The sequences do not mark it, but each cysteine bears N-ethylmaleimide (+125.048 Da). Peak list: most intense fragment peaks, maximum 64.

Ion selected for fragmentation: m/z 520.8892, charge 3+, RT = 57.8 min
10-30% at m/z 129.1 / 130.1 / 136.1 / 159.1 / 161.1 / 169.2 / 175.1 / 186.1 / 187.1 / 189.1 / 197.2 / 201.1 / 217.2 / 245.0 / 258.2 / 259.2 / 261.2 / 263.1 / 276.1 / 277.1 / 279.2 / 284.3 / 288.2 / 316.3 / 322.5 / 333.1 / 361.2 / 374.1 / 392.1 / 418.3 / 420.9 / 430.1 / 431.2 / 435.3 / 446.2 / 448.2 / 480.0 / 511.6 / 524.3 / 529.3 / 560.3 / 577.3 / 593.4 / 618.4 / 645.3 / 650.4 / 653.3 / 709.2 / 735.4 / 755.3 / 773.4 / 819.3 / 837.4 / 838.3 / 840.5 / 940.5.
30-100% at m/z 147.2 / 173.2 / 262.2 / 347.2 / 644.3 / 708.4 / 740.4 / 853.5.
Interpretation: FNADEFEDM[Oxidation]VAEK
Chance of being right: 0.99
Modified residues: oxidation on M9
Share of listed intensity explained: 33%
Annotated peaks: 129.1 y1-H2O, 147.2 y1, 258.2 y2-H2O, 262.2 b2, 276.1 y2, 347.2 y3, 431.2 b4-NH3, 446.2 y4, 448.2 b4, 577.3 b5, 593.4 y5, 650.4 y11++, 708.4 y6, 709.2 y6 13C, 837.4 y7, 838.3 y7 13C, 853.5 b7

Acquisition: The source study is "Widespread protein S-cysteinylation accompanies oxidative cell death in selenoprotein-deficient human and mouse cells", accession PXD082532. Organisms in this study: Homo sapiens and Mus musculus. Recorded for this sample: extract: in-gel tryptic digest. Digested with trypsin. MS instrument: Orbitrap Fusion Lumos | fragmentation: HCD. Fragment tolerance: 0.5 m/z.